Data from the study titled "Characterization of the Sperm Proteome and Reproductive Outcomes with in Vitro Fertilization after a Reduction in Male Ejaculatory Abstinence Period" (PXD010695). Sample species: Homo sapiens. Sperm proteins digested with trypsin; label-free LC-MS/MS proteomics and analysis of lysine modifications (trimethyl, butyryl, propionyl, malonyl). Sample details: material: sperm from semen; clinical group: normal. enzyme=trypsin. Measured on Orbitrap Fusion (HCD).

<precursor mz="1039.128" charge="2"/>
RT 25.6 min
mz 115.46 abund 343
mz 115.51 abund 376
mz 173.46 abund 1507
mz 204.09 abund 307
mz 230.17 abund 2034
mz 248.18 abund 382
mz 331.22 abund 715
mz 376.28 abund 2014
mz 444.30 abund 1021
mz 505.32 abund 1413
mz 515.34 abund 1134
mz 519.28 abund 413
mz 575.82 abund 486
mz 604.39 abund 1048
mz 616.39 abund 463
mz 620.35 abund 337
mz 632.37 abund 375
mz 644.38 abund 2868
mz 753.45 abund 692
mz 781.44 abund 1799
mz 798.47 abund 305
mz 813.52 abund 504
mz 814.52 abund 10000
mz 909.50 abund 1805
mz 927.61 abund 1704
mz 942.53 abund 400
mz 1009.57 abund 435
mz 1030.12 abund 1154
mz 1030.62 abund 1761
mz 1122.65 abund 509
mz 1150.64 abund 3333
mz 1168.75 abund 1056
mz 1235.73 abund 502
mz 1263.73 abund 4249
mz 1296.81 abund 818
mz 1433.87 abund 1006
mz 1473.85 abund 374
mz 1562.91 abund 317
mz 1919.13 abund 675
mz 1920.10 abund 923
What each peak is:
376.28  y1+ +K[TMT6plex]
505.32  y2+ +E
604.39  y3+ +V
814.52  y5+ +PL
927.61  y6+ +I
1168.75  y8+ +QL
1296.81  y9+ +Q
1433.87  y10+ +H
1562.91  y11+ +E
331.22  b1+ +[TMT6plex]-T
444.30  b2+ +L
515.34  b3+ +A
644.38  b4+ +E
781.44  b5+ +H
909.50  b6+ +Q
519.28  b7++ +Q
1150.64  b8+ +L
575.82  b8++
1263.73  b9+ +I
632.37  b9++
1473.85  b11+ +PL
616.39  a4+
753.45  a5+
1122.65  a8+
1235.73  a9+
1030.12  precursor-H2O++
1030.62  precursor-NH3++
230.17  tag ion
Suggested sequence: [TMT6plex]-TLAEHQQLIPLVEK[TMT6plex]
How sure: near certain
Modified residues: a TMT 6/10/11-plex tag on the N-terminus and a TMT 6/10/11-plex tag on K14
Chemical formula: C89[13C]8H163N21[15N]2O26
Explained intensity: 87%
Backbone bonds with an ion: 12 of 13
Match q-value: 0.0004
Protein match: Ubiquitin carboxyl-terminal hydrolase isozyme L5 (UCHL5, Q9Y5K5)
Residues: 302-315
Organism: Homo sapiens
Measured neutral mass: 2076.241 Da
Order not shown by the fragments: P10-L11